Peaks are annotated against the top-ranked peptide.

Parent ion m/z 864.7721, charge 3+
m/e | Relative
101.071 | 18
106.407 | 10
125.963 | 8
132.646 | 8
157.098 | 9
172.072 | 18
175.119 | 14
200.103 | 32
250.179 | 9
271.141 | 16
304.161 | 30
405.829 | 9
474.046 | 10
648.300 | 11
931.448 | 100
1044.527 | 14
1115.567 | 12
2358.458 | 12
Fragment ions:
175.119,y1
304.161,y2
648.300,y6
931.448,y9
1044.527,y10
1115.567,y11
172.072,b2
200.103,int. AQ
271.141,int. AQA
101.071,Imm-Q
Proposed peptide: GNAPDLAQAAVAGAAQAAIPSVAASDER 90%
PTMs: none
Chemical formula: C108H178N34O40
Precursor error: +0.2 ppm
Matched intensity: 78%
Measured neutral mass: 2591.294 Da
Residues whose order the peaks leave open: G1-N2, A3-A17, P20-V22, A23-D26

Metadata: Species: Cupriavidus necator H16. Sample conditions: strain: Re2058/pCB113 (derived from H16); material: promoter pull-down eluate from crude protein extract; medium: mineral salts medium with canola oil and urea; treatment: promoter DNA pull-down. Proteins were cut into peptides with trypsin. The data come from Q Exactive HF. Processing: isotope clusters collapsed and converted to charge 1; other peaks left as measured.